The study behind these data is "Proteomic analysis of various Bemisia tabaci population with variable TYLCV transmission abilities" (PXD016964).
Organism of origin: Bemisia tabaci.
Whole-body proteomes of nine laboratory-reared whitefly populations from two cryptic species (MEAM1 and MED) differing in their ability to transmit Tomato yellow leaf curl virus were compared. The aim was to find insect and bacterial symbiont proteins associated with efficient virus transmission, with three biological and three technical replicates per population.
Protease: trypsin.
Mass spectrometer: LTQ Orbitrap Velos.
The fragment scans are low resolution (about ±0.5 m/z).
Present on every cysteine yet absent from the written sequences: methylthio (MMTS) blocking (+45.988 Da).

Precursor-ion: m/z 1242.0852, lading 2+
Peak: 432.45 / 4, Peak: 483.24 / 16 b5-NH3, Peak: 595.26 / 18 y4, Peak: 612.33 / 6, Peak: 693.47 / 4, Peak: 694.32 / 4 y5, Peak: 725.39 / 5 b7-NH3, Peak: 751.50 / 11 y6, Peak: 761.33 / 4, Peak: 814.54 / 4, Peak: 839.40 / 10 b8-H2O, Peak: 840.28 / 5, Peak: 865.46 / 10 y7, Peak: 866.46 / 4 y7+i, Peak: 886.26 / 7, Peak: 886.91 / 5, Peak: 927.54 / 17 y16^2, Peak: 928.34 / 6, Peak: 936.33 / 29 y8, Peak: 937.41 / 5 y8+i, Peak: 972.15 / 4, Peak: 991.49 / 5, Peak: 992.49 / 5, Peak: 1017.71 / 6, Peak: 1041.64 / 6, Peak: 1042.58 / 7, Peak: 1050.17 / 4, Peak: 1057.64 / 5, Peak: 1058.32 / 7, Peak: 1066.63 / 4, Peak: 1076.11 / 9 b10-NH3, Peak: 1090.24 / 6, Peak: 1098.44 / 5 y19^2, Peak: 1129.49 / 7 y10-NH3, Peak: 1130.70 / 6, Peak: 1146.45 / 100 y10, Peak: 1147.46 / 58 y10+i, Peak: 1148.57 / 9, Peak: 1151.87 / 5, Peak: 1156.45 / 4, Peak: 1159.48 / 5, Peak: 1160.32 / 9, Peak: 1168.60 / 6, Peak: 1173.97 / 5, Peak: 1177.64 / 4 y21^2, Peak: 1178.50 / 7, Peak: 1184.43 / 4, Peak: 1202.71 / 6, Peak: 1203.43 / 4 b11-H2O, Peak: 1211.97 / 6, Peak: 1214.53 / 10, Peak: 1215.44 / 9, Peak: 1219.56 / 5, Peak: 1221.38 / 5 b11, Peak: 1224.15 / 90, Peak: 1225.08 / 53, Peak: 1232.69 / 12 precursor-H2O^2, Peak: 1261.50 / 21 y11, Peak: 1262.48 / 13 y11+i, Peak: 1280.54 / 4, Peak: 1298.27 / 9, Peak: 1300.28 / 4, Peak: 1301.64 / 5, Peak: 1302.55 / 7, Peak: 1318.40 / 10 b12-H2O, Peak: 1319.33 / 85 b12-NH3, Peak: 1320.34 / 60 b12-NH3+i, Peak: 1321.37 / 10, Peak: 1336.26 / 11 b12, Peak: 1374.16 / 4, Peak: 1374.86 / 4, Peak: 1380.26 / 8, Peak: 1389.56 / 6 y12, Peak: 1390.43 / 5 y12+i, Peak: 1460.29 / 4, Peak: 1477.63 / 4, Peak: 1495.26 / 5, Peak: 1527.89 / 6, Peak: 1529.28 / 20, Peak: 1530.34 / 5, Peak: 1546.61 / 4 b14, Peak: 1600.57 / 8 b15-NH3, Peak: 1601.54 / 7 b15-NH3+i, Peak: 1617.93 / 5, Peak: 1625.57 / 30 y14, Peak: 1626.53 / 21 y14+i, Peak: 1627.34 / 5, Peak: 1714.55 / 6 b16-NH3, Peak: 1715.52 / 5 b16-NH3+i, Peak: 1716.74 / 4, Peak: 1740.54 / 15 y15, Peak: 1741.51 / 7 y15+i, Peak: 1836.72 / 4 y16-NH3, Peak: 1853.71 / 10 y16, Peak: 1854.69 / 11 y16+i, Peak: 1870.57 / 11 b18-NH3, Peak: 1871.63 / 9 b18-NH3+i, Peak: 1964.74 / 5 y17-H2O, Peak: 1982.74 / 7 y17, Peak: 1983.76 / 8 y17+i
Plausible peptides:
1. QGTNVELDCSKDPIANGVYVWK with an M+1 precursor 0.80
2. QGTNVELDCSKDPIAN(deam)GVYVWK 0.10
Source protein: Ig-like domain-containing protein (BEMITA_LOCUS14338, A0A9P0APS0) | Taxon: Bemisia tabaci | Observed mass: 2482.156 Da (M+1 peak)